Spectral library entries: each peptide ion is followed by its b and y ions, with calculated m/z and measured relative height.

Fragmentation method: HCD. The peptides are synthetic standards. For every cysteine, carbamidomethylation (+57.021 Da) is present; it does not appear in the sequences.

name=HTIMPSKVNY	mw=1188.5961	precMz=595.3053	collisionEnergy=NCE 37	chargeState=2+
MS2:
m/z:182.08; height:14; id:y1
m/z:239.11; height:100; id:b2
m/z:296.12; height:20; id:y2
m/z:352.20; height:34; id:b3
m/z:395.19; height:2; id:y3
m/z:398.21; height:1; id:b7++
m/z:447.75; height:3; id:b8++
m/z:483.24; height:44; id:b4
m/z:504.77; height:4; id:b9++
m/z:523.29; height:9; id:y4
m/z:580.29; height:2; id:b5
m/z:610.32; height:3; id:y5
m/z:667.32; height:12; id:b6
m/z:707.37; height:24; id:y6
m/z:795.42; height:6; id:b7
m/z:838.41; height:6; id:y7
//

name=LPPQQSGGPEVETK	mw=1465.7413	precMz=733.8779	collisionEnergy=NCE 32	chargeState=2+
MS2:
m/z:147.11; height:10; id:y1
m/z:211.14; height:19; id:b2
m/z:248.16; height:25; id:y2
m/z:377.20; height:9; id:y3
m/z:380.20; height:2; id:y7++
m/z:436.26; height:2; id:b4
m/z:476.27; height:7; id:y4
m/z:628.81; height:20; id:y12++
m/z:677.34; height:100; id:y13++
m/z:702.37; height:7; id:y6
m/z:759.39; height:4; id:y7
m/z:816.41; height:8; id:y8
m/z:903.44; height:13; id:y9
m/z:991.48; height:2; id:b10
m/z:1031.50; height:5; id:y10
m/z:1256.61; height:50; id:y12
//

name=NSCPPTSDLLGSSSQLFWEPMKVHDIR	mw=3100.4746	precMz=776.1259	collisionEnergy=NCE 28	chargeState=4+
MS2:
m/z:175.12; height:9; id:y1
m/z:202.08; height:9; id:b2
m/z:288.20; height:62; id:y2
m/z:362.11; height:35; id:b3
m/z:403.23; height:3; id:y3
m/z:459.17; height:3; id:b4
m/z:498.28; height:7; id:y8++
m/z:540.29; height:9; id:y4
m/z:562.80; height:3; id:y9++
m/z:639.36; height:6; id:y5
m/z:654.00; height:3; id:y16+++
m/z:655.84; height:15; id:y10++
m/z:657.27; height:4; id:b6
m/z:673.00; height:3; id:y17+++
m/z:710.70; height:3; id:y18+++
m/z:729.37; height:25; id:y11++
m/z:744.30; height:3; id:b7
m/z:748.39; height:7; id:y19+++
m/z:785.91; height:16; id:y12++
m/z:849.94; height:13; id:y13++
m/z:859.33; height:34; id:b8
m/z:881.78; height:3; id:y23+++
m/z:893.46; height:16; id:y14++
m/z:914.13; height:44; id:y24+++
m/z:936.97; height:21; id:y15++
m/z:967.47; height:3; id:y25+++
m/z:972.41; height:29; id:b9
m/z:980.49; height:21; id:y16++
m/z:995.55; height:22; id:y8
m/z:1009.00; height:100; id:y17++
m/z:1065.54; height:19; id:y18++
m/z:1085.49; height:3; id:b10
m/z:1122.09; height:1; id:y19++
m/z:1124.59; height:7; id:y9
m/z:1179.60; height:4; id:y20++
m/z:1310.67; height:9; id:y10
m/z:1322.17; height:4; id:y23++
m/z:1457.74; height:4; id:y11
//

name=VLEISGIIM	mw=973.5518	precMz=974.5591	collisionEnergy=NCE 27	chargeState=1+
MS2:
m/z:213.16; height:13; id:b2
m/z:263.14; height:11; id:y2
m/z:342.20; height:37; id:b3
m/z:455.29; height:17; id:b4
m/z:520.28; height:5; id:y5
m/z:542.32; height:9; id:b5
m/z:599.34; height:100; id:b6
m/z:633.36; height:4; id:y6
m/z:712.42; height:77; id:b7
m/z:825.51; height:12; id:b8
//

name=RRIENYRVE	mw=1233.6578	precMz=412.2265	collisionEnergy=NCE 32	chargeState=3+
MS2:
m/z:148.06; height:65; id:y1
m/z:157.11; height:29; id:b2++
m/z:247.13; height:20; id:y2
m/z:278.17; height:37; id:b4++
m/z:335.19; height:65; id:b5++
m/z:403.23; height:69; id:y3
m/z:416.72; height:59; id:b6++
m/z:566.29; height:65; id:y4
m/z:680.34; height:100; id:y5
m/z:809.38; height:41; id:y6
m/z:922.46; height:22; id:y7
//

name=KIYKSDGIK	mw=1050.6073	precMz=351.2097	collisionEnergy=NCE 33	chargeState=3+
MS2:
m/z:147.11; height:100; id:y1
m/z:159.11; height:7; id:y3++
m/z:242.19; height:17; id:b2
m/z:260.20; height:20; id:y2
m/z:317.22; height:47; id:y3
m/z:396.72; height:7; id:b7++
m/z:405.25; height:7; id:b3
m/z:405.72; height:10; id:y7++
m/z:432.25; height:33; id:y4
m/z:453.26; height:3; id:b8++
m/z:462.26; height:3; id:y8++
m/z:519.28; height:63; id:y5
m/z:647.37; height:43; id:y6
m/z:792.43; height:7; id:b7
m/z:810.44; height:30; id:y7
//

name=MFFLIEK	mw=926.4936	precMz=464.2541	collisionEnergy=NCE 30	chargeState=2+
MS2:
m/z:147.11; height:24; id:y1
m/z:276.16; height:35; id:y2
m/z:279.12; height:25; id:b2
m/z:389.24; height:31; id:y3
m/z:426.18; height:8; id:b3
m/z:502.32; height:25; id:y4
m/z:649.39; height:100; id:y5
m/z:796.46; height:64; id:y6
//

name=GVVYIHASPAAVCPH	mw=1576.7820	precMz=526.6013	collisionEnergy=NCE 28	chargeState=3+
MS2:
m/z:156.08; height:33; id:y1
m/z:157.10; height:62; id:b2
m/z:253.13; height:81; id:y2
m/z:256.17; height:23; id:b3
m/z:256.62; height:8; id:y4++
m/z:292.14; height:5; id:y5++
m/z:370.71; height:3; id:b7++
m/z:376.18; height:46; id:y7++
m/z:413.16; height:34; id:y3
m/z:419.23; height:3; id:b4
m/z:419.70; height:1; id:y8++
m/z:462.75; height:2; id:b9++
m/z:498.27; height:2; id:b10++
m/z:512.23; height:21; id:y4
m/z:523.75; height:56; id:y10++
m/z:533.79; height:1; id:b11++
m/z:580.29; height:24; id:y11++
m/z:583.27; height:31; id:y5
m/z:654.30; height:13; id:y6
m/z:661.82; height:48; id:y12++
m/z:711.35; height:100; id:y13++
m/z:711.86; height:73; id:b14++
m/z:751.36; height:29; id:y7
m/z:827.44; height:13; id:b8
m/z:838.39; height:17; id:y8
m/z:909.42; height:15; id:y9
m/z:995.53; height:3; id:b10
m/z:1046.48; height:5; id:y10
m/z:1066.57; height:3; id:b11
//

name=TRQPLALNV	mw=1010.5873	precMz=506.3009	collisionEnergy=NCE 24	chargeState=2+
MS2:
m/z:118.09; height:6; id:y1
m/z:232.13; height:57; id:y2
m/z:258.16; height:4; id:b2
m/z:298.68; height:3; id:b5++
m/z:334.20; height:15; id:b6++
m/z:345.21; height:11; id:y3
m/z:386.21; height:10; id:b3
m/z:390.74; height:23; id:b7++
m/z:416.25; height:5; id:y4
m/z:447.76; height:26; id:b8++
m/z:596.35; height:29; id:b5
m/z:626.39; height:5; id:y6
m/z:667.39; height:67; id:b6
m/z:754.45; height:2; id:y7
m/z:780.47; height:100; id:b7
m/z:894.52; height:23; id:b8
//

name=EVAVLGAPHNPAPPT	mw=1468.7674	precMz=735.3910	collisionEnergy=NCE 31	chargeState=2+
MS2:
m/z:120.07; height:7; id:y1
m/z:217.12; height:26; id:y2
m/z:229.12; height:8; id:b2
m/z:300.16; height:21; id:b3
m/z:314.17; height:100; id:y3
m/z:399.22; height:9; id:b4
m/z:482.26; height:2; id:y5
m/z:512.31; height:2; id:b5
m/z:596.30; height:1; id:y6
m/z:640.37; height:1; id:b7
m/z:830.42; height:6; id:y8
m/z:874.48; height:2; id:b9
m/z:901.45; height:2; id:y9
m/z:958.47; height:11; id:y10
m/z:988.52; height:5; id:b10
m/z:1071.56; height:6; id:y11
m/z:1085.57; height:2; id:b11
m/z:1156.61; height:22; id:b12
m/z:1170.63; height:2; id:y12
m/z:1241.66; height:2; id:y13
//

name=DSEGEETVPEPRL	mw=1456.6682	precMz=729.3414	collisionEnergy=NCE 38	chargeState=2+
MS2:
m/z:203.07; height:12; id:b2
m/z:288.20; height:1; id:y2
m/z:332.11; height:4; id:b3
m/z:385.26; height:89; id:y3
m/z:389.13; height:6; id:b4
m/z:514.30; height:3; id:y4
m/z:518.17; height:4; id:b5
m/z:611.35; height:100; id:y5
m/z:647.22; height:1; id:b6
m/z:710.42; height:17; id:y6
m/z:811.47; height:24; id:y7
m/z:940.51; height:21; id:y8
m/z:1069.55; height:6; id:y9
m/z:1126.57; height:18; id:y10
m/z:1255.62; height:2; id:y11
//

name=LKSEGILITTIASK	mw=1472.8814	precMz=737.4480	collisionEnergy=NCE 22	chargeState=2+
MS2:
m/z:147.11; height:5; id:y1
m/z:234.14; height:10; id:y2
m/z:242.19; height:66; id:b2
m/z:305.18; height:14; id:y3
m/z:329.22; height:9; id:b3
m/z:418.27; height:4; id:y4
m/z:458.26; height:19; id:b4
m/z:515.28; height:6; id:b5
m/z:519.31; height:7; id:y5
m/z:620.36; height:23; id:y6
m/z:628.37; height:29; id:b6
m/z:680.91; height:33; id:y13++
m/z:733.45; height:26; id:y7
m/z:741.45; height:17; id:b7
m/z:846.53; height:40; id:y8
m/z:854.53; height:19; id:b8
m/z:955.58; height:2; id:b9
m/z:959.61; height:8; id:y9
m/z:1016.64; height:30; id:y10
m/z:1145.68; height:13; id:y11
m/z:1232.71; height:100; id:y12
m/z:1240.75; height:8; id:b12
m/z:1327.78; height:2; id:b13
//

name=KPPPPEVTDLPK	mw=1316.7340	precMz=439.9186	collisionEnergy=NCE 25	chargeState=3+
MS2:
m/z:147.11; height:4; id:y1
m/z:210.63; height:19; id:b4++
m/z:226.15; height:45; id:b2
m/z:244.17; height:49; id:y2
m/z:259.16; height:22; id:b5++
m/z:287.17; height:13; id:y5++
m/z:323.21; height:33; id:b3
m/z:323.68; height:9; id:b6++
m/z:336.70; height:10; id:y6++
m/z:357.25; height:18; id:y3
m/z:373.22; height:4; id:b7++
m/z:420.26; height:77; id:b4
m/z:423.74; height:3; id:b8++
m/z:449.75; height:8; id:y8++
m/z:472.28; height:24; id:y4
m/z:498.27; height:14; id:y9++
m/z:517.31; height:1; id:b5
m/z:537.80; height:8; id:b10++
m/z:546.80; height:15; id:y10++
m/z:573.32; height:100; id:y5
m/z:586.32; height:3; id:b11++
m/z:595.33; height:2; id:y11++
m/z:646.36; height:84; id:b6
m/z:672.39; height:64; id:y6
m/z:745.42; height:11; id:b7
m/z:801.44; height:18; id:y7
m/z:898.49; height:10; id:y8
//